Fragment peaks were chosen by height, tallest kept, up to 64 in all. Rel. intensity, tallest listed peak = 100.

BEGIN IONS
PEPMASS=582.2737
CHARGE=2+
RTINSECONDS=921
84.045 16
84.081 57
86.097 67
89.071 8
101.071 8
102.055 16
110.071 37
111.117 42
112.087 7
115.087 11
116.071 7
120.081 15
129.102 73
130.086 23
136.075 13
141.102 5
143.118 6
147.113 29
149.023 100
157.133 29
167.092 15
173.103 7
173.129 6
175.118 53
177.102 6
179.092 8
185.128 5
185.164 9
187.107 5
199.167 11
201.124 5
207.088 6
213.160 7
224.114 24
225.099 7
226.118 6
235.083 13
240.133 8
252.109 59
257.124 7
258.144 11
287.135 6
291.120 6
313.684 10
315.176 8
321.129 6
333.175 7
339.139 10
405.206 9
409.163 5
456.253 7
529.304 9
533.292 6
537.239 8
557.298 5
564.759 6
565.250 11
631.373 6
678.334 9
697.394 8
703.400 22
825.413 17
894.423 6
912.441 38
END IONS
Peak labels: 175.118 (y1) | 678.334 (y6) | 825.413 (y7) | 912.441 (y8) | 252.109 (b2) | 339.139 (b3) | 287.135 (y2-NH3) | 894.423 (y8-H2O) | 321.129 (b3-H2O) | 224.114 (a2) | 84.045 (E-H2O immonium) | 102.055 (E immonium) | 110.071 (H immonium) | 112.087 (R-NH3 immonium) | 120.081 (F immonium)
Sequence: GH(cam)SFTTTAER, probability 35%
Observed mass: 1162.533 Da

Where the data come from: The sample material stems from Schistosoma mansoni. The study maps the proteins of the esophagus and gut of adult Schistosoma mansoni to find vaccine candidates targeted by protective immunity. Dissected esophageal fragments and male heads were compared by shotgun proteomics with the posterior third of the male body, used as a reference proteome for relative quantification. Sample conditions: material: male head; time: adult, 45 days after mouse infection; sex: male. The protein sample was treated with trypsin for digestion.